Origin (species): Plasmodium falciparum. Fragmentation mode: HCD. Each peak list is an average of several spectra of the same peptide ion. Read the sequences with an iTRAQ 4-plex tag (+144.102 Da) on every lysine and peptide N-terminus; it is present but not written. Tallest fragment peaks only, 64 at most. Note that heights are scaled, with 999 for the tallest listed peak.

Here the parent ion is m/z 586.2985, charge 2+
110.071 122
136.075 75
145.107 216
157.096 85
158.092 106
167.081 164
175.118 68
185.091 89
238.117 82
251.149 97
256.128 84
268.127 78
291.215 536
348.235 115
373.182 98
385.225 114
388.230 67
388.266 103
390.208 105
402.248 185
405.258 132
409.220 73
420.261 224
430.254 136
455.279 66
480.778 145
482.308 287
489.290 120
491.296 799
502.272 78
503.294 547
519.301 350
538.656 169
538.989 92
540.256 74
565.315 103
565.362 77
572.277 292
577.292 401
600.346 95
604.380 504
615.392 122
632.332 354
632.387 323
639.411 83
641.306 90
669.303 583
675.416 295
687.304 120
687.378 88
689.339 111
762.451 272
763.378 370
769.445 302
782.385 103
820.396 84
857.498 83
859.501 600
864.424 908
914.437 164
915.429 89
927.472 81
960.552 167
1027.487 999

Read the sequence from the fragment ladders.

The precursor at m/z 586.2985 with charge 2+ has a neutral mass of 1170.582 Da.

Series: y; read from: C-terminus; start: water plus a proton (19.018):
y1 175.118: +156.100 = R
y3 390.208: +215.090 = a gap that could be N + T, or Q + S
y4 503.294: +113.086 = L/I
y5 632.332: +129.038 = E
y6 763.378: +131.046 = M
y7 864.424: +101.046 = T
Subtracting the last y ion from MH+: 307.17 = Y with the terminal +144.10

Stepping through the b ions from the N-terminus, beginning from a proton (1.007):
b2 409.220: +408.213 = a gap that could be T + Y, after taking off the terminal +144.10
b3 540.256: +131.036 = M
b4 669.303: +129.047 = E
b5 782.385: +113.082 = L/I
From the final b ion to the whole peptide (MH+ minus water): 371.19 = residues not identified by this step

So far the sequence reads YTMEL{215.090}R, with masses in place of the unread parts. Any L could be I.

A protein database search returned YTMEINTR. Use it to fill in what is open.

The gap of 215.090 is NT, calculated 215.091.
The whole peptide comes to 1170.582 Da, against 1170.582 measured.

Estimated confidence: 99%
Ions assigned:
| m/z | ion |
|---|---|
| 136.075 | Imm-Y |
| 145.107 | cleaved tag |
| 158.092 | y1-NH3 |
| 175.118 | y1 |
| 373.182 | y3-NH3 |
| 390.208 | y3 |
| 409.220 | b2 |
| 503.294 | y4 |
| 540.256 | b3 |
| 577.292 | precursor-H2O++ |
| 632.332 | y5 |
| 641.306 | a4 |
| 669.303 | b4 |
| 763.378 | y6 |
| 782.385 | b5 |
| 864.424 | y7 |